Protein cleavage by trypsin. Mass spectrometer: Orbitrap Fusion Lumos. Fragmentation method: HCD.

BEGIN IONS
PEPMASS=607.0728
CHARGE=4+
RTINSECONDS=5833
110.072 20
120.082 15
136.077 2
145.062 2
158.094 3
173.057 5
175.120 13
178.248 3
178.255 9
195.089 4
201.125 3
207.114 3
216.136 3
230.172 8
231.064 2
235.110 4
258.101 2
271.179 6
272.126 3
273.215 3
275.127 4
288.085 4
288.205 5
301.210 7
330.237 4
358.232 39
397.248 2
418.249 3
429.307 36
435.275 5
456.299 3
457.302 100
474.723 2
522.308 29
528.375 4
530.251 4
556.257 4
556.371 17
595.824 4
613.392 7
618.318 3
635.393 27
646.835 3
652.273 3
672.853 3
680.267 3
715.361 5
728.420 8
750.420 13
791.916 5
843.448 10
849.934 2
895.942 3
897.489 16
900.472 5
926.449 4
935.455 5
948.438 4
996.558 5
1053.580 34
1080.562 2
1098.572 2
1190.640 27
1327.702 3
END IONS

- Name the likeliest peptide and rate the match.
  (tmt)-AGVVGDDGPTHHGVFDISFLR
Probability: 99%
Next best: none in contention

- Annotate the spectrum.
  y1 at 175.120 | y2 at 288.205 | y3 at 435.275 | y4 at 522.308 | y5 at 635.393 | y6 at 750.420 | y7 at 897.489 | y8 at 996.558 | y9 at 1053.580 | y10 at 1190.640 | y10²⁺ at 595.824 | y11 at 1327.702 | y14²⁺ at 791.916 | y17²⁺ at 935.455 | b1 at 301.210 | b2 at 358.232 | b3 at 457.302 | b4 at 556.371 | b5 at 613.392 | b6 at 728.420 | b7 at 843.448 | b8 at 900.472 | b10 at 1098.572 | b11²⁺ at 618.318 | b13²⁺ at 715.361 | b16²⁺ at 895.942 | y1-NH3 at 158.094 | y2-NH3 at 271.179 | y3-NH3 at 418.249 | y17-H2O²⁺ at 926.449 | b10-H2O at 1080.562 | a1 at 273.215 | a2 at 330.237 | a3 at 429.307 | a4 at 528.375 | internal GD-CO at 145.062 | internal GD at 173.057 | internal HG at 195.089 | internal IS at 201.125 | internal SF-CO at 207.114 | internal DD at 231.064 | internal SF at 235.110 | internal VGD at 272.126 | internal HH at 275.127 | internal GDD at 288.085 | internal PTHHG at 530.251 | H immonium at 110.072 | F immonium at 120.082 | tag ion at 230.172

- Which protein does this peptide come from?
  1-deoxy-D-xylulose-5-phosphate synthase (dxs, B8FQ45), residues 417 to 437.

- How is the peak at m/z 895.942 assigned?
  The peak at m/z 895.942 is assigned to b16²⁺, which represents the first 16 residues (AGVVGDDGPTHHGVFD), charge 2+.